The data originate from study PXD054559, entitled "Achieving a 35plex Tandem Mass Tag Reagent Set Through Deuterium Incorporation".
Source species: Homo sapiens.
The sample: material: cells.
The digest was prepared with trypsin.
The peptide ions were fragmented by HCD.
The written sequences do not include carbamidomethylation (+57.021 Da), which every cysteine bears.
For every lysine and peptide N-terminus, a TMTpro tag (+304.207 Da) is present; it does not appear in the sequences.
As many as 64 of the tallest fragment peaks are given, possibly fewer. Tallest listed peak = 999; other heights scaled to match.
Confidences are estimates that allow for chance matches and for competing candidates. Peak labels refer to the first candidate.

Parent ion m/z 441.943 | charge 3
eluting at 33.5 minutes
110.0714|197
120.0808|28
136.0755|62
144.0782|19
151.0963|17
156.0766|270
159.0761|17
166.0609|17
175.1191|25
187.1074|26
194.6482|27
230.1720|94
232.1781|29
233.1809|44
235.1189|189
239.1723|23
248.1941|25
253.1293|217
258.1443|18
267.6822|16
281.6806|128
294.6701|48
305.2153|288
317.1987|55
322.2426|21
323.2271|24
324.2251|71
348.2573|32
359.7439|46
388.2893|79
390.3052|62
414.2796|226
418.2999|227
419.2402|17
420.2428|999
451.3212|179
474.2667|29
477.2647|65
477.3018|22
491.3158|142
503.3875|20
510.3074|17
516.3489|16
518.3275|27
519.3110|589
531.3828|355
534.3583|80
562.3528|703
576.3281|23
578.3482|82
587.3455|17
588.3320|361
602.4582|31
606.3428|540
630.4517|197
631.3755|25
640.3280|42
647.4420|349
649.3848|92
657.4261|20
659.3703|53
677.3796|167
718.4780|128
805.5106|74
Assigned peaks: internal SA (159.0761), internal VS (187.1074), internal VSA (258.1443), y2²⁺ (267.6822), cleaved tag (305.2153), y3²⁺ (324.2251), y4²⁺ (359.7439), b1 (420.2428), y1 (451.3212), a2 (491.3158), y2-H2O (516.3489), b2 (519.3110), y2 (534.3583), a3 (578.3482), b3-H2O (588.3320), b3 (606.3428), y3 (647.4420), a4 (649.3848), b4-H2O (659.3703), b4 (677.3796), y4 (718.4780), y5 (805.5106)
What it could be: {"DVSALT[-18.0106]K": 0.90}
PTMs: dehydration on T6; Molecular formula: C47[13C]14H104N10[15N]4O17; Bond coverage: 6 of 6; From protein: RNA-binding protein PNO1 (PNO1, Q9NRX1); Location: 126-132; Neutral mass: 1322.807 Da; Order not shown by the fragments: none